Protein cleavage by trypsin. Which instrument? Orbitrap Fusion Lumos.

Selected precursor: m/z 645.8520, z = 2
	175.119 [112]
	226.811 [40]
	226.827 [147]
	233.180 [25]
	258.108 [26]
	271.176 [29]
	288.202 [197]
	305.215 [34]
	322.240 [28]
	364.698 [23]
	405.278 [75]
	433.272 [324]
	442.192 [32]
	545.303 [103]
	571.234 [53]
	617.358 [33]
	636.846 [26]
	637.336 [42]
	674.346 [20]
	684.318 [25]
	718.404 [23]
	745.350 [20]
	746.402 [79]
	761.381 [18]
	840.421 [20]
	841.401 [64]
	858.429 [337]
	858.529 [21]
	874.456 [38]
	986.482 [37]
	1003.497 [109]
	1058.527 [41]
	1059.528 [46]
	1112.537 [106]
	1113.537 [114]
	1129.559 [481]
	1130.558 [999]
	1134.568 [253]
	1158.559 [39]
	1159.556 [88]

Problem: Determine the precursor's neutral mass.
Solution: Applying (m/z − 1.00728) × 2 yields 1289.689 Da.

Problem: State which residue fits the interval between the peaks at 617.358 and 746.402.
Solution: Observed difference: 129.044. Matching residue: glutamate (E). Residue mass: 129.043.

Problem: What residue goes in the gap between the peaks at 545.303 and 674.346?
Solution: The spacing of 129.043 matches glutamate (E), whose residue mass is 129.043.

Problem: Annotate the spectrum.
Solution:
y7+: 858.429
b1+: 433.272
y2+: 288.202
y1+: 175.119
b6+: 1003.497
y4+: 545.303
b4+: 746.402
a1+: 405.278
y7-NH3+: 841.401
internal PSEQE: 571.234
precursor-NH3++: 637.336
b5+: 874.456
b6-NH3+: 986.482
intact tag: 305.215
b3+: 617.358
internal PSEQ: 442.192
y2-NH3+: 271.176
precursor-H2O++: 636.846
internal PSEQEL: 684.318
a4+: 718.404
y5+: 674.346
y7-H2O+: 840.421
y6+: 761.381

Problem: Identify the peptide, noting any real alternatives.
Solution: (tmtpro)-QPSEQELR - confident, 99%

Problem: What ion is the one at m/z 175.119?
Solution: m/z 175.119 corresponds to y1+, i.e. the last residue (R), charge 1+.

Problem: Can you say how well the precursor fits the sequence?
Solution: Error -0.4 ppm vs. calculated m/z 645.8523.